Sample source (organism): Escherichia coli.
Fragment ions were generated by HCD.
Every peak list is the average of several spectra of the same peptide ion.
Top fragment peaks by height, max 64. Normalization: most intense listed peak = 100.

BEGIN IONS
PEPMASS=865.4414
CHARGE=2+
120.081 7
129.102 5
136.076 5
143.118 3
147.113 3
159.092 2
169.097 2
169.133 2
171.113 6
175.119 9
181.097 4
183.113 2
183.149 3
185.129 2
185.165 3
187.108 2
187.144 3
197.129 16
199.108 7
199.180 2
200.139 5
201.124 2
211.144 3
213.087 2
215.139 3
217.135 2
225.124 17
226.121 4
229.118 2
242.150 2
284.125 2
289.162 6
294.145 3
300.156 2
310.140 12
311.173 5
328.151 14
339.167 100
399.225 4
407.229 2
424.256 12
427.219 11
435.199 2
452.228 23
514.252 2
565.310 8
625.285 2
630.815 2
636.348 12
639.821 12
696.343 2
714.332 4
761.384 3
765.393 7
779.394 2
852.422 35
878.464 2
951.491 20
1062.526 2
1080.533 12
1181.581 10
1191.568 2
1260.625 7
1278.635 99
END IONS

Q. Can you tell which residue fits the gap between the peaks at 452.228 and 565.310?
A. The gap comes to 113.082. The residue that fits is leucine or isoleucine (L/I), residue mass 113.084.

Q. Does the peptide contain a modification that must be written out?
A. Yes, record cyclisation to pyroglutamate on Q1.

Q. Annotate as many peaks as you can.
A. 175.119 = y1 +R | 289.162 = y2 +N | 452.228 = y3 +Y | 565.310 = y4 +I | 636.348 = y5 +A | 765.393 = y6 +E | 852.422 = y7 +S | 951.491 = y8 +V | 1080.533 = y9 +E | 1181.581 = y10 +T | 639.821 = y11 2+ +P | 225.124 = b2 +Q[Gln->pyro-Glu]I | 339.167 = b3 +N | 779.394 = b7 | 878.464 = b8 +V | 435.199 = y3-NH3 | 1062.526 = y9-H2O | 630.815 = y11-H2O 2+ | 761.384 = b7-H2O | 197.129 = a2 | 311.173 = a3 | 169.097 = int. VS-H2O | 171.113 = int. PT-CO | 181.097 = int. PT-H2O | 183.149 = int. LP-CO | 185.129 = int. AI | 187.108 = int. VS | 199.108 = int. PT | 201.124 = int. EV-CO | 211.144 = int. LP | 229.118 = int. EV | 310.140 = int. PTE-H2O | 328.151 = int. PTE | 427.219 = int. PTEV | 514.252 = int. PTEVS | 136.076 = immonium Y

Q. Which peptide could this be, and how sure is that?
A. Q[Gln->pyro-Glu]INLPTEVSEAIYNR
P(correct): 0.99
Alternatives: n/a